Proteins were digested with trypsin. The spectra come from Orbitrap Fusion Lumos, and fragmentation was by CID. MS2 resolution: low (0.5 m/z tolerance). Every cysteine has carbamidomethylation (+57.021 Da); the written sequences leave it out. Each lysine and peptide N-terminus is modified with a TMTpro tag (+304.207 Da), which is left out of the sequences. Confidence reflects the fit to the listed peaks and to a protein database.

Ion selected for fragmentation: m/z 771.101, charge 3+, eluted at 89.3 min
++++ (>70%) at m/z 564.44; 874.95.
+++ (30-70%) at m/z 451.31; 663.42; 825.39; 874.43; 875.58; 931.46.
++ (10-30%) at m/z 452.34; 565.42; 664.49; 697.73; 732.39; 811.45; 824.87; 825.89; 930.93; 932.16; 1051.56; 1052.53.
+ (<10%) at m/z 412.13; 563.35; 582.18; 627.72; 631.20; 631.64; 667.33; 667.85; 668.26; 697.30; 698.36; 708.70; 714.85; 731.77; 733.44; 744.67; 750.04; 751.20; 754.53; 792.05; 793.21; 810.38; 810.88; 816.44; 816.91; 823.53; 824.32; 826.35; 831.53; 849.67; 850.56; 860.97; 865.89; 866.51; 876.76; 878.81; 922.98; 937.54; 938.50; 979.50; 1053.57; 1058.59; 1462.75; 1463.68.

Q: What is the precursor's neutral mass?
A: Take the m/z, subtract 1.00728, multiply what remains by 3, and you get 2310.281 Da.

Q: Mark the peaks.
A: y1 (451.31); y2 (564.44); y3 (663.42); y4 (849.67); y8^2 (631.20); y10^2 (744.67); b5 (937.54); b6 (1051.56); b9^2 (667.85); b10 (1462.75); b10^2 (731.77); b11^2 (825.39); b12^2 (874.95); b13^2 (931.46); y4-H2O (831.53); y1 13C (452.34); y2 13C (565.42); y3 13C (664.49); b6 13C (1052.53); b10 13C (1463.68)

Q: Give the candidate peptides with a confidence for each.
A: DLYQLNPNAEWVIK
Reliability: 0.99

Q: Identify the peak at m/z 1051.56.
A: At m/z 1051.56 the ion is b6, which denotes the first 6 residues (DLYQLN), charge 1+.